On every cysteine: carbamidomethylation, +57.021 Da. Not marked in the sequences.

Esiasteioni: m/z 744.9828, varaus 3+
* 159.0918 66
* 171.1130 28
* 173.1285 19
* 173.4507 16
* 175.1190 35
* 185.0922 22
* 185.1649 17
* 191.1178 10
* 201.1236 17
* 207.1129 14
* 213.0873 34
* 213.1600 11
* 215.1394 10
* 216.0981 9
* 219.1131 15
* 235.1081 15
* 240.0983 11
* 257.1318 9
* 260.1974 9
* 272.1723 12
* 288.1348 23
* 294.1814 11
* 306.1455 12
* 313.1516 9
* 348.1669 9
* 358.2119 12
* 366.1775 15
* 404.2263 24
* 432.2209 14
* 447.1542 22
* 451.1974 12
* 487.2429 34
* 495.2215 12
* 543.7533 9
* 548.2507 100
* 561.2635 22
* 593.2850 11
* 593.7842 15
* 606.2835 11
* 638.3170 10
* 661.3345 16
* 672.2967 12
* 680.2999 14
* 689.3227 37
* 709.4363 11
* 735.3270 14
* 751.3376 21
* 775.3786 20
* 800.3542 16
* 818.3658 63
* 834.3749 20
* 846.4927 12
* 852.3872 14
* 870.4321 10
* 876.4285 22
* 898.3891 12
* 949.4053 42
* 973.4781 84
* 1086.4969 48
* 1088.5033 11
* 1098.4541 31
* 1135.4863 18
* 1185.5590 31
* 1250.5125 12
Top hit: EVHEGQATMDWMEQEQER
Match confidence: 99%
Modifications: none | Mass error: +2.4 ppm | Explained intensity: 36% | Bond coverage: 13 of 17 | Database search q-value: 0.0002 | Source protein: Elongation factor G (fusA, Q8R602) | Position in protein: 42-59 | Observed mass: 2231.927 Da | Residues the ladder does not order: E1-H3, G5-Q6, Q16-E17
Assigned peaks: imm(W) (159.0918), y(6) (818.3658), y(7) (949.4053), y(5) (689.3227), y(1) (175.1190), b(10) (1098.4541), y(4) (561.2635), b(7) (751.3376), b(8)-H2O (834.3749), y(8) (1135.4863), a(2) (201.1236), y(6)-H2O (800.3542), b(3) (366.1775), y(3) (432.2209), b(6) (680.2999), b(8) (852.3872), b(4) (495.2215), y(9) (1250.5125), y(5)-NH3 (672.2967), b(3)-H2O (348.1669)

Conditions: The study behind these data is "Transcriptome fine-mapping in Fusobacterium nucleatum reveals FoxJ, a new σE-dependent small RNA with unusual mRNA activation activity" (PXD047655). Material from Fusobacterium nucleatum subsp. nucleatum ATCC 23726 was analysed. Sample conditions: strain: ATCC 23726; material: cells; genome: NZ_CP028109.1. Protease for the digest: trypsin. Spectra from Orbitrap Fusion, fragmentation method HCD.